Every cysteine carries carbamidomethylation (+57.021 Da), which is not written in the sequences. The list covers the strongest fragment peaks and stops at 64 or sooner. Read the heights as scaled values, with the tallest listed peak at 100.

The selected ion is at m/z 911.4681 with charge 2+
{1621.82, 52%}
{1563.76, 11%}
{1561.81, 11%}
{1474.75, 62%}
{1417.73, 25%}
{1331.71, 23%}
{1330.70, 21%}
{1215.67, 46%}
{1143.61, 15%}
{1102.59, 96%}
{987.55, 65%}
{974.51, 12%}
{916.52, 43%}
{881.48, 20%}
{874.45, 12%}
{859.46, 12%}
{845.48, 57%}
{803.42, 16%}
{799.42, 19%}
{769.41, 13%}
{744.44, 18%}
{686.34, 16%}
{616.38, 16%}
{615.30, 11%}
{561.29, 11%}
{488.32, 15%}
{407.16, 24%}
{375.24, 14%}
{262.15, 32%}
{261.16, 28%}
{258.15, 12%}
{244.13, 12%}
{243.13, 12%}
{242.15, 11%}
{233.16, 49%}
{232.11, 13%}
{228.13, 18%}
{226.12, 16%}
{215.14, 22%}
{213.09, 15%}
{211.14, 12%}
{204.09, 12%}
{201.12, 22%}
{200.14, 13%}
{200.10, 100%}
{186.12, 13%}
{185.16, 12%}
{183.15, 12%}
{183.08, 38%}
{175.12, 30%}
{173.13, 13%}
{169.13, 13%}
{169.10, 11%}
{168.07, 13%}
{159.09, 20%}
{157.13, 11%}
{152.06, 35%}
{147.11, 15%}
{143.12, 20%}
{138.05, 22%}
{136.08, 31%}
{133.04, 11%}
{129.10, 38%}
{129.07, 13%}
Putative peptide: LFTESTGVLALEDKELG
How sure: 75%
Other possibilities: something else (confidence 25%)
Neutral mass: 1820.922 Da
Ions assigned: 561.29 (y5), 803.42 (y7), 874.45 (y8), 987.55 (y9), 1143.61 (y11), 1331.71 (y13), 1561.81 (y15), 261.16 (b2), 233.16 (a2)

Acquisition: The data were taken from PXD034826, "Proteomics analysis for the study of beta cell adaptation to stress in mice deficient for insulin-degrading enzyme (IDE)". The sample was sourced from Mus musculus. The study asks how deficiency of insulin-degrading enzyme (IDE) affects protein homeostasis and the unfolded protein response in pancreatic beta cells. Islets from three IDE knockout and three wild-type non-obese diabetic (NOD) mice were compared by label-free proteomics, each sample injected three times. Sample details: strain: NOD; material: pancreatic islets. Cleaved with trypsin. Data acquired on timsTOF. Fragment m/z values are singly charged equivalents where a charge could be assigned, and as recorded otherwise.